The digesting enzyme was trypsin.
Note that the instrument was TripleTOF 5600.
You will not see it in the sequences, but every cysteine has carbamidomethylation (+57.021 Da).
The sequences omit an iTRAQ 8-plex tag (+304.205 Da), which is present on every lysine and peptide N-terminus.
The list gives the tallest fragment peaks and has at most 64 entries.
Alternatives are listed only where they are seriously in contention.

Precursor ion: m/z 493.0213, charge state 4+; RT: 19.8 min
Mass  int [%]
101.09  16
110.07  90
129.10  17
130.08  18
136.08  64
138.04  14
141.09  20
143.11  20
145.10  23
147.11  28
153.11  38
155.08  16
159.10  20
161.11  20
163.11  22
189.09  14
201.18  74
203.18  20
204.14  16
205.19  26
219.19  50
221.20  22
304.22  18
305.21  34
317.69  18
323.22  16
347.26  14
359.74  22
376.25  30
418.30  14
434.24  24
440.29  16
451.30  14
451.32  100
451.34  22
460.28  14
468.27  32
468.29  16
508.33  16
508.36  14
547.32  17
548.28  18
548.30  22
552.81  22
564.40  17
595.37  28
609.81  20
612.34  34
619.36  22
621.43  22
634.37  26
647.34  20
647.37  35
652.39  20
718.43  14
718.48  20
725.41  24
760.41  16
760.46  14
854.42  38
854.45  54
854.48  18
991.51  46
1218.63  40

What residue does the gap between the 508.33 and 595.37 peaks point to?
The distance between the peaks is 87.04, which fits the residue mass of serine (S), 87.03.

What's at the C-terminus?
Lysine, written K.

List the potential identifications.
1. YSGLEHLNVGSGK | 0.99

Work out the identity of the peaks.
110.07 immonium H, 136.08 immonium Y, 305.21 whole tag, 317.69 y_4-18^2, 440.29 a_1, 451.32 y_1, 468.27 b_1, 508.33 y_2, 552.81 b_7^2, 595.37 y_3, 612.34 b_3, 634.37 y_4-18, 652.39 y_4, 725.41 b_4, 854.45 b_5, 991.51 b_6, 1218.63 b_8

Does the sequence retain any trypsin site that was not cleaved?
Count: 0.

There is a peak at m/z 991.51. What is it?
For m/z 991.51, the assignment is b_6: the first 6 residues (YSGLEH), charge 1+.

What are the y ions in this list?
y1, y2, y3 and y4.